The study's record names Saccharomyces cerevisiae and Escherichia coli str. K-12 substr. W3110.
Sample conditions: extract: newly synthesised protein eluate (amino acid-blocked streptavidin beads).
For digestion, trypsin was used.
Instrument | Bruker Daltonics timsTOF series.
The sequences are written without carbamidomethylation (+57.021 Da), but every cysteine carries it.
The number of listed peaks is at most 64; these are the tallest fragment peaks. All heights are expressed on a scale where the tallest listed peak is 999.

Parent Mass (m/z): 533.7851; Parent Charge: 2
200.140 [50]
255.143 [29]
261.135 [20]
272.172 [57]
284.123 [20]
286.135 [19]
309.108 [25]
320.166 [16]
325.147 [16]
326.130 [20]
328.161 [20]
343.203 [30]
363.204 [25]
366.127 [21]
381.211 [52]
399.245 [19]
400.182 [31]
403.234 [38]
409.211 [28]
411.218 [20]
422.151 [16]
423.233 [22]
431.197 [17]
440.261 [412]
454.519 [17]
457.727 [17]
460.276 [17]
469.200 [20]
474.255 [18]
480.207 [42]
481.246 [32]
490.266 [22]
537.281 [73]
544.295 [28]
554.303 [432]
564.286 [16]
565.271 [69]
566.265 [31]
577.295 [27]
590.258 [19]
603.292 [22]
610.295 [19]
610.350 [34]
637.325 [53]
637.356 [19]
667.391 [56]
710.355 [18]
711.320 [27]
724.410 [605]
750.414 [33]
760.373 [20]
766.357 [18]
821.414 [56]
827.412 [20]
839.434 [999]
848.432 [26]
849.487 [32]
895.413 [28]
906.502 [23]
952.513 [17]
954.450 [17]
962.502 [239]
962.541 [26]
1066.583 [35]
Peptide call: NLDGINPAPR
Estimated confidence: 99%
Alternatives: -
Modifications: none; Elemental formula: C45H75N15O15; Calculated monoisotopic mass: 1065.5567 Da; Precursor error: -1.0 ppm; Matched intensity: 65%; Bond coverage: 7 of 9; Source protein: Chaperone protein DnaK (dnaK, P0A6Z0); Organism: Escherichia coli; Observed mass: 1065.556 Da; Termini: one end was not made by the enzyme; Residues the ladder does not order: P7-A8, P9-R10
Ions assigned: {"200.140": "a2", "255.143": "y2-NH3", "272.172": "y2", "325.147": "b3-H2O", "326.130": "b3-NH3", "400.182": "b4", "411.218": "y8-H2O++", "423.233": "y4-NH3", "440.261": "y4", "537.281": "y5-NH3", "554.303": "y5", "667.391": "y6", "724.410": "y7", "839.434": "y8", "952.513": "y9"}